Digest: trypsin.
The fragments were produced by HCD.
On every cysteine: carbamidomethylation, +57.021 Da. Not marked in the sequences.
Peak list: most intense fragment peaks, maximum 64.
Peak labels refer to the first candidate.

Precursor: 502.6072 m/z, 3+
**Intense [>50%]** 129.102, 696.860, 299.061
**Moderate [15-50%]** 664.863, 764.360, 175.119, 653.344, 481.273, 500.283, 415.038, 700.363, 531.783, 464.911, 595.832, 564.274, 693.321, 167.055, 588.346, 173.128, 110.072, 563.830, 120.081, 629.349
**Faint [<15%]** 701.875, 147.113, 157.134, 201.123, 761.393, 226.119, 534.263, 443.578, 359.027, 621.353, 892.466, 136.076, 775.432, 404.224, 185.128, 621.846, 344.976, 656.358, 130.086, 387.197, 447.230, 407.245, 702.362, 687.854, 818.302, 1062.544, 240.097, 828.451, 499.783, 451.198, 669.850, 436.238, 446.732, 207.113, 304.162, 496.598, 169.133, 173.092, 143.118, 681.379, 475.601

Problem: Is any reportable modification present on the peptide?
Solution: Modified: yes (oxidation on M11).

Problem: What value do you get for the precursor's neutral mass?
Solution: Applying (m/z − 1.00728) × 3 yields 1504.800 Da.

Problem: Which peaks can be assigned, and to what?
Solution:
696.860	y12(2+)
664.863	y12-CH4SO(2+)
764.360	y6
175.119	y1
653.344	y11(2+)
481.273	parent-CH4SO(3+)
500.283	y4-CH4SO
700.363	y6-CH4SO
531.783	y9(2+)
464.911	y12(3+)
595.832	y10(2+)
693.321	y5
173.128	a2
563.830	y10-CH4SO(2+)
201.123	b2
387.197	y3-CH4SO
447.230	y7(2+) iso1
407.245	b8(2+)
687.854	y12-H2O(2+)
828.451	y7-CH4SO
499.783	y9-CH4SO(2+)
451.198	y3
446.732	y7(2+)
304.162	y2
496.598	parent-H2O(3+)

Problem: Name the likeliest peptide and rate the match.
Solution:
1) LSDKGLKAELM[Oxidation]ER (almost certain, 99%)